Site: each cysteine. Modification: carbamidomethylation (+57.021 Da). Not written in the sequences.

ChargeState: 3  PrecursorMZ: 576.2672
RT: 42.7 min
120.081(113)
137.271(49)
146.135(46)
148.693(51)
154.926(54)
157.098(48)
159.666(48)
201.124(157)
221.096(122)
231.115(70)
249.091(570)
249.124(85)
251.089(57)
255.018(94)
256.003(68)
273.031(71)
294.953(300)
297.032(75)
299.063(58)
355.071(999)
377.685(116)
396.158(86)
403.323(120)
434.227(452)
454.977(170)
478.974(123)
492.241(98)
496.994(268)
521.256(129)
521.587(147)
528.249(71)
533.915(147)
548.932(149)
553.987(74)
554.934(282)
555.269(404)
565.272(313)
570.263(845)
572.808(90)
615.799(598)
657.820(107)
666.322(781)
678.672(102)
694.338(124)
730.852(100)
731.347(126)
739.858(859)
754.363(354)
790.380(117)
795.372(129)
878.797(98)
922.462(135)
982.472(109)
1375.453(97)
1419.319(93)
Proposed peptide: M(+15.99)TFTTFDLGGHEQAR (prob. 99%)
Chemical formula: C74H111N21O25S
Backbone bonds with an ion: 8 of 14
Organism: Homo sapiens
Precursor neutral mass: 1725.780 Da
Order taken from the database: G9-R15
Annotated peaks: 120.081 -> imm F, 221.096 -> a2, 231.115 -> int(TF-H2O), 249.091 -> b2, 249.124 -> int(TF), 377.685 -> y7²⁺, 396.158 -> b3, 434.227 -> y8²⁺, 554.934 -> prec-CH4SO³⁺, 555.269 -> prec-CH4SO³⁺ 13C, 565.272 -> y10²⁺, 570.263 -> prec-H2O³⁺, 615.799 -> y11²⁺, 666.322 -> y12²⁺, 730.852 -> y13-H2O²⁺, 731.347 -> y13-NH3²⁺, 739.858 -> y13²⁺, 754.363 -> y7, 790.380 -> y14²⁺, 982.472 -> y9

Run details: In terms of species, the sample is from Homo sapiens. For these spectra the fragmentation method was HCD.